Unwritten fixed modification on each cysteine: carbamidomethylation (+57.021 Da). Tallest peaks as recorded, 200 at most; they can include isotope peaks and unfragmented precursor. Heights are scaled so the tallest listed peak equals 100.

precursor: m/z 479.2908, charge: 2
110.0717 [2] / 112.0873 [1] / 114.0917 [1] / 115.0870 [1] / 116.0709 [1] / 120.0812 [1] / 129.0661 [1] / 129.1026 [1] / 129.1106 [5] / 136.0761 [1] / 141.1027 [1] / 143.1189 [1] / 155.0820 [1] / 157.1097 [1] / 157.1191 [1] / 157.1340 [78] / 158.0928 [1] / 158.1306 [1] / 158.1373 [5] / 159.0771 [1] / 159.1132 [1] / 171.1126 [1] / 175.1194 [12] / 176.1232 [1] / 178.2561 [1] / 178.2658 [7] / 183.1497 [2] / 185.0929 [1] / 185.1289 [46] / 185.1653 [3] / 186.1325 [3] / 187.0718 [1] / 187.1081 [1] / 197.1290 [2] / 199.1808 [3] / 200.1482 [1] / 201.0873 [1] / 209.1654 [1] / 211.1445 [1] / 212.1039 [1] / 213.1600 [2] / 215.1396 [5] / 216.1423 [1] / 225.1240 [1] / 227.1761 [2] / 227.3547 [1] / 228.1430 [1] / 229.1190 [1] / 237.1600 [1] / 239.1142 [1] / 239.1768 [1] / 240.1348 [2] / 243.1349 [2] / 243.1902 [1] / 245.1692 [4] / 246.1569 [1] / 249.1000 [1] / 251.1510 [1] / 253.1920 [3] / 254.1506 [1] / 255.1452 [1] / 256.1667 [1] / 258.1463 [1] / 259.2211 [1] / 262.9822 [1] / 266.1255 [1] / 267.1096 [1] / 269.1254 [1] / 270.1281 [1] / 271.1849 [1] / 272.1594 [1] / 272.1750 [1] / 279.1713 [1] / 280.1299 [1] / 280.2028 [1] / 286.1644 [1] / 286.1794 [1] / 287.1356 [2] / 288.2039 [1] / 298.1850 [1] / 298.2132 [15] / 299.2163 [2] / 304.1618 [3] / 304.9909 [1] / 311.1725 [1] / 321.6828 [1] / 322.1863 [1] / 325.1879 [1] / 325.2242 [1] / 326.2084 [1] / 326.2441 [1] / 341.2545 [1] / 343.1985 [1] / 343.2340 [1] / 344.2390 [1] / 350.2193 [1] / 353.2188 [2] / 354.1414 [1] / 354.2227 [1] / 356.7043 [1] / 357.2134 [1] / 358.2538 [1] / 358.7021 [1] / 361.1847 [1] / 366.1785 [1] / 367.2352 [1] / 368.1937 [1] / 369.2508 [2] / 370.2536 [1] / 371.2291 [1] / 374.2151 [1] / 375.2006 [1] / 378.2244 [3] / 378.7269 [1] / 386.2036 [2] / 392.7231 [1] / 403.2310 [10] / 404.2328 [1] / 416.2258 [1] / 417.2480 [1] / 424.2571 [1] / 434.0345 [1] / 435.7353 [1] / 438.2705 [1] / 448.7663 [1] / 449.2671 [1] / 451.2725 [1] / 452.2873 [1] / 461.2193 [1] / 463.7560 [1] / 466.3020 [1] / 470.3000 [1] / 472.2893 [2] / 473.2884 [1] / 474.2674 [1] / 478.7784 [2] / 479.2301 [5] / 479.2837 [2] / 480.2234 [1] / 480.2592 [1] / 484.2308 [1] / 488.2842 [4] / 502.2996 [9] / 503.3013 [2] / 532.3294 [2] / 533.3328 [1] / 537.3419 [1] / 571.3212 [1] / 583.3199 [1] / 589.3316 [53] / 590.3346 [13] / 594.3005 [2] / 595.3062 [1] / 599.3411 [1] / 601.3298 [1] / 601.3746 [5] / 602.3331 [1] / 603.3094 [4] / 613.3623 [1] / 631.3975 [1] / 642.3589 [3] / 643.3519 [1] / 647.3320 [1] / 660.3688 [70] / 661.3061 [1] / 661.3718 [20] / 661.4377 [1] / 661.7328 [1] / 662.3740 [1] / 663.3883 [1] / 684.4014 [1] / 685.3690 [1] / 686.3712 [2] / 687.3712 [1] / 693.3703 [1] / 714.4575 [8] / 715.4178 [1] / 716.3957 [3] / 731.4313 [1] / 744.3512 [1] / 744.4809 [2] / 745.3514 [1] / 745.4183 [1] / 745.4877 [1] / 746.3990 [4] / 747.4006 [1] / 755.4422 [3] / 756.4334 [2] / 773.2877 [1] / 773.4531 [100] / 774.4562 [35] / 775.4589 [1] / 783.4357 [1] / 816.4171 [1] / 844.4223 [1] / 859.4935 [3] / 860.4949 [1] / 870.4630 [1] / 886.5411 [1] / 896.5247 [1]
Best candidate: AILASVVER
Match confidence: 0.99
Calculated mass: 956.5655 Da | Share of listed intensity explained: 78% | Bond coverage: 8 of 8 | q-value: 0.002
Explained peaks: 112.0873 (immonium R-NH3), 157.1097 (y1-H2O), 157.1340 (a2), 158.0928 (y1-NH3), 158.1373 (a2 M+1), 159.0771 (AS internal), 159.1132 (SV-CO internal), 175.1194 (y1), 176.1232 (y1 M+1), 185.1289 (b2), 186.1325 (b2 M+1), 187.1081 (SV internal), 199.1808 (IL-CO internal), 227.1761 (IL internal), 229.1190 (VE internal), 240.1348 (ASV-H2O internal), 254.1506 (LAS-H2O internal), 258.1463 (ASV internal), 272.1594 (LAS internal), 280.2028 (b3-H2O), 286.1644 (y5-H2O++), 286.1794 (SVV internal), 287.1356 (y2-NH3), 298.2132 (b3), 299.2163 (b3 M+1), 304.1618 (y2), 321.6828 (y6-H2O++), 322.1863 (y6-H2O++ M+1), 341.2545 (a4), 357.2134 (ASVV internal), 369.2508 (b4), 370.2536 (b4 M+1), 371.2291 (LASV internal), 378.2244 (y7-H2O++), 378.7269 (y7-H2O++ M+1), 386.2036 (y3-NH3), 403.2310 (y3), 404.2328 (y3 M+1), 438.2705 (b5-H2O), 502.2996 (y4), 503.3013 (y4 M+1), 537.3419 (b6-H2O), 571.3212 (y5-H2O), 589.3316 (y5), 590.3346 (y5 M+1), 642.3589 (y6-H2O), 660.3688 (y6), 661.3718 (y6 M+1), 662.3740 (y6 M+2), 755.4422 (y7-H2O), 756.4334 (y7-NH3), 773.4531 (y7), 774.4562 (y7 M+1), 775.4589 (y7 M+2), 886.5411 (y8)
Likely also present: EIIDAELR, 2+, precursor 479.76. Ions: 243.1349 (b2), 288.2039 (y2), 417.2480 (y3), 488.2842 (y4), 603.3094 (y5), 716.3957 (y6)

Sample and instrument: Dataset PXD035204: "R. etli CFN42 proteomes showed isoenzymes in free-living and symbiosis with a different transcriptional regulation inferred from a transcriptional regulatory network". Species sampled: Rhizobium etli CFN 42. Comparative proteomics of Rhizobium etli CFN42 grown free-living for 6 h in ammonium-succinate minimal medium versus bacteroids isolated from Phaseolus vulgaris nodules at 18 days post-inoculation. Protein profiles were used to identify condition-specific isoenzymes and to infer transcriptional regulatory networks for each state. The sample: strain: CFN42; material: free-living cells; setting: free-living culture; time: 6 h growth; medium: minimal medium with ammonium chloride and succinate. The enzyme used for digestion was trypsin. MS/MS on LTQ, fragmentation by HCD.